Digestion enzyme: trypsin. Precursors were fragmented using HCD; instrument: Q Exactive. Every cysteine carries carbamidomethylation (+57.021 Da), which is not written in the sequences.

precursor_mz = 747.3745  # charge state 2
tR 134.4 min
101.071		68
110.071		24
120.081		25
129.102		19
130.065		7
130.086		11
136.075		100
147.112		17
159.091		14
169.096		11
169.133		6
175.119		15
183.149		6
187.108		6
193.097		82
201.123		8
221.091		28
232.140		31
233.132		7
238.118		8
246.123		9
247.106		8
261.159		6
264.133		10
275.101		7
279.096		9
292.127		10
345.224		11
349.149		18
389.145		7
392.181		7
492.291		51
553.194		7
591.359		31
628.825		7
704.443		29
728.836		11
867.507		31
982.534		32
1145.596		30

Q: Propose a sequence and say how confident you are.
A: GYQYDYLVFIGR - almost certain, 99%

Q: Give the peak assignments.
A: immonium Q = 101.071; immonium F = 120.081; immonium Y = 136.075; y(1) = 175.119; a(2) = 193.097; b(2) = 221.091; y(2) = 232.140; internal-FI = 261.159; internal-YQ-CO = 264.133; internal-YD = 279.096; internal-YQ = 292.127; y(3) = 345.224; b(3) = 349.149; internal-DYL = 392.181; y(4) = 492.291; y(5) = 591.359; y(6) = 704.443; y(7) = 867.507; y(8) = 982.534; y(9) = 1145.596